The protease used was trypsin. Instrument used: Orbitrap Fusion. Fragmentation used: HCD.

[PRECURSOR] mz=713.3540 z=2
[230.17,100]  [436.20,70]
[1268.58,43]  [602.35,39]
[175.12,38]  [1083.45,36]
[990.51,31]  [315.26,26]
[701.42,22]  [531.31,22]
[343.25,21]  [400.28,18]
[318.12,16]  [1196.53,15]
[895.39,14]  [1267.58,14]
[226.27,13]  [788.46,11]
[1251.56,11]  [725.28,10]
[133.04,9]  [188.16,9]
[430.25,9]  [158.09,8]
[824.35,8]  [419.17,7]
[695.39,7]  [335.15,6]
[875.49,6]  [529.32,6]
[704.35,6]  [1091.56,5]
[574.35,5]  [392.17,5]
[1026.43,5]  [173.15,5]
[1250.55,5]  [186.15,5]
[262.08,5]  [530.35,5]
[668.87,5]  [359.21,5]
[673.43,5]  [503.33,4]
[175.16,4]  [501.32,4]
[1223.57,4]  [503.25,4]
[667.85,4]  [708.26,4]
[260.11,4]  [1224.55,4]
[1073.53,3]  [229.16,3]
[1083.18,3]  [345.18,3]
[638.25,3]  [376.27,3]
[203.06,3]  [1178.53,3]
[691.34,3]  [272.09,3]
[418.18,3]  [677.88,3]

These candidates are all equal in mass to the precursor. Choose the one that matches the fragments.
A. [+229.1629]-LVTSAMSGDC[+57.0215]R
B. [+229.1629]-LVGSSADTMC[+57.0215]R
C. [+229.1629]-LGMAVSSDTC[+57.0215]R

Option C: [+229.1629]-LGMAVSSDTC[+57.0215]R. Number of matched b and y ions: 6 for A, 5 for B and 18 for C.

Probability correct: 0.99
Peak annotations: 133.04 -> immonium C(cam) | 158.09 -> y1-NH3 | 175.12 -> y1 | 230.17 -> cleaved tag | 260.11 -> GMA internal | 262.08 -> TC[+57.0215] internal | 315.26 -> a1 | 318.12 -> y2-NH3 | 335.15 -> y2 | 343.25 -> b1 | 400.28 -> b2 | 418.18 -> y3-H2O | 419.17 -> y3-NH3 | 436.20 -> y3 | 531.31 -> b3 | 602.35 -> b4 | 638.25 -> y5 | 673.43 -> a5 | 701.42 -> b5 | 704.35 -> parent-H2O 2+ | 708.26 -> y6-NH3 | 725.28 -> y6 | 788.46 -> b6 | 824.35 -> y7 | 875.49 -> b7 | 895.39 -> y8 | 990.51 -> b8 | 1026.43 -> y9 | 1083.45 -> y10 | 1091.56 -> b9